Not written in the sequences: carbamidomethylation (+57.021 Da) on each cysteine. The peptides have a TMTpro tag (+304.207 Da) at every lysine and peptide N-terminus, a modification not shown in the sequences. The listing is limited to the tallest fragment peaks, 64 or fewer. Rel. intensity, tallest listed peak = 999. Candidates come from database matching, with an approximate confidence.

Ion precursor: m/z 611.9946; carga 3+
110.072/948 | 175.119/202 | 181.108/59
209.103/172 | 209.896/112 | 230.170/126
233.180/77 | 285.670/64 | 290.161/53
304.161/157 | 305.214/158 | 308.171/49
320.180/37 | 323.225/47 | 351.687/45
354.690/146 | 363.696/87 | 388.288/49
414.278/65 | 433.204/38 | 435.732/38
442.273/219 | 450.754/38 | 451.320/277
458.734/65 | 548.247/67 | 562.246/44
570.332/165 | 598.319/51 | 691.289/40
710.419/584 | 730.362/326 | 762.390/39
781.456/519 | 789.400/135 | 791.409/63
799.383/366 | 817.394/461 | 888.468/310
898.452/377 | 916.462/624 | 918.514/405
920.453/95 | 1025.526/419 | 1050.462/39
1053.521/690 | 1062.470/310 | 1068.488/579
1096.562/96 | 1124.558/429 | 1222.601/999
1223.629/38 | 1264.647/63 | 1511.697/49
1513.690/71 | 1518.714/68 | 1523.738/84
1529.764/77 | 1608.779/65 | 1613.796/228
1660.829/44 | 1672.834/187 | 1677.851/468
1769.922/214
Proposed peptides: {"HQCSVHAVCK": "99%"}
Modified residues: only the fixed ones
Formula: C65[13C]14H130N20[15N]4O21S2
Calculated mass: 1832.9635 Da
Error: -0.8 ppm
Share of listed intensity explained: 61%
Backbone bonds with an ion: 9 of 9
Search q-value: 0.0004
Protein's organism: Python bivittatus
Peak annotations: 110.072 -> imm H; 1053.521 -> b6; 916.462 -> b5; 710.419 -> y3; 781.456 -> y4; 817.394 -> b4; 1124.558 -> b7; 1025.526 -> a6; 918.514 -> y5; 898.452 -> b5-H2O; 799.383 -> b4-H2O; 730.362 -> b3; 888.468 -> a5; 451.320 -> y1; 442.273 -> b1; 209.103 -> internal HA; 570.332 -> b2; 305.214 -> tag ion; 789.400 -> a4; 1096.562 -> a7; 414.278 -> a1; 458.734 -> b5++; 285.670 -> b2++; 1264.647 -> y8; 181.108 -> internal HA-CO; 308.171 -> internal VHA; 1223.629 -> b8

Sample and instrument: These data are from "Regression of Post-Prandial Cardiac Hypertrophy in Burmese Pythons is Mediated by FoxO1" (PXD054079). Source organism: Python bivittatus. Experimental condition: material: heart ventricle tissue; mixed: pooled feeding timepoints (TMT multiplex). Cleaved with trypsin. Instrument of acquisition: Q Exactive HF-X. Fragment peaks have been charge-reduced to 1+ wherever their charge could be determined.